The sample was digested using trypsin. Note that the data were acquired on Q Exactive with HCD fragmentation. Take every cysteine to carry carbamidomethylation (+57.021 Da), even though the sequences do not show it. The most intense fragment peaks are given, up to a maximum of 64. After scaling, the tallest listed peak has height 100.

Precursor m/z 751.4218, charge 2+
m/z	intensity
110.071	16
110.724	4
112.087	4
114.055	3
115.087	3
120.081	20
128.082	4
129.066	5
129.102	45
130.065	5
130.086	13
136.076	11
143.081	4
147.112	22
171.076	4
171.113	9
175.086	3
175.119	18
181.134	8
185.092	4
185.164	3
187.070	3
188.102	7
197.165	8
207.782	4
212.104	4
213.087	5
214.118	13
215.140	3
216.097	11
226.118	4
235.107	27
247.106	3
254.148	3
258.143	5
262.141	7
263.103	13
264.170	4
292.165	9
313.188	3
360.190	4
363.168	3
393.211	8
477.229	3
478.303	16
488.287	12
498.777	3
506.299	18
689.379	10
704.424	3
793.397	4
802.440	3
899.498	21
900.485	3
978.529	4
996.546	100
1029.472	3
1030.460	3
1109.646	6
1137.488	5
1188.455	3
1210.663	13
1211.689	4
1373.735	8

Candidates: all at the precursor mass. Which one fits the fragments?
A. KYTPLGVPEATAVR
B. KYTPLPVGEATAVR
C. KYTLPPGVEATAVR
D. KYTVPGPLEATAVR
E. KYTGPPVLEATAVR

KYTLPPGVEATAVR, choice C.

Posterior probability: 99%
Peak labels:
R-NH3 immonium: 112.087
Y immonium: 136.076
y1: 175.119
internal PGV: 254.148
a2: 264.170
b2: 292.165
b3: 393.211
a4: 478.303
b4-H2O: 488.287
y10++: 498.777
b4: 506.299
y8: 802.440
y9: 899.498
y10-H2O: 978.529
y10: 996.546
y11: 1109.646
y12: 1210.663
y13: 1373.735